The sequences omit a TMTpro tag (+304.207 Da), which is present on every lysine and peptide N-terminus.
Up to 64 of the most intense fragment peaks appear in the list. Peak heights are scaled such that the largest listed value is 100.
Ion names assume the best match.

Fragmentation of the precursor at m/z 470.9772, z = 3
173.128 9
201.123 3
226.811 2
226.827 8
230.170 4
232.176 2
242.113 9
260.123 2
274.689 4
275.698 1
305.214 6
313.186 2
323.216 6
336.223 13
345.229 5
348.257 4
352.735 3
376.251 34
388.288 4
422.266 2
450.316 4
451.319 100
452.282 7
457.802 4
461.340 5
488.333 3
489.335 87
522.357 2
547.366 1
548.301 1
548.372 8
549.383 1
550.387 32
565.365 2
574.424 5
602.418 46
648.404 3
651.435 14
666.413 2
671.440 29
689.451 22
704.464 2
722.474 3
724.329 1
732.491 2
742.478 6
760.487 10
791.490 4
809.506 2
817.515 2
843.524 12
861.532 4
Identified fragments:
y1+	451.32
y2+	550.39
y2++	275.70
y3+	651.44
y4+	722.47
y5+	809.51
b1+	376.25
b2+	489.34
b3+	602.42
b4+	689.45
b5+	760.49
b6+	861.53
y4-H2O+	704.46
y4-H2O++	352.74
y5-H2O+	791.49
b4-H2O+	671.44
b5-H2O+	742.48
b6-H2O+	843.52
a1+	348.26
a2+	461.34
a3+	574.42
a5+	732.49
int. IS-CO	173.13
int. IS	201.12
int. SAT-H2O	242.11
int. SAT	260.12
intact tag	305.21
Possible peptides:
#1 ALISATVK (firm)
PTMs: only the fixed ones | Elemental formula: C52[13C]14H117N11[15N]4O17 | Theoretical neutral mass: 1409.9103 Da | Cleavages seen: 7 of 7 | Protein match: Asparaginase (aspG, Q6MHB7) | Measured neutral mass: 1409.910 Da

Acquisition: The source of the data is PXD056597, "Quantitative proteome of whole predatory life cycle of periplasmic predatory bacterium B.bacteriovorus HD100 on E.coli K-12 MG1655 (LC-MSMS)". Sample species: Bdellovibrio bacteriovorus HD100. The peptides result from digestion with trypsin. MS/MS acquired on Orbitrap Fusion Lumos.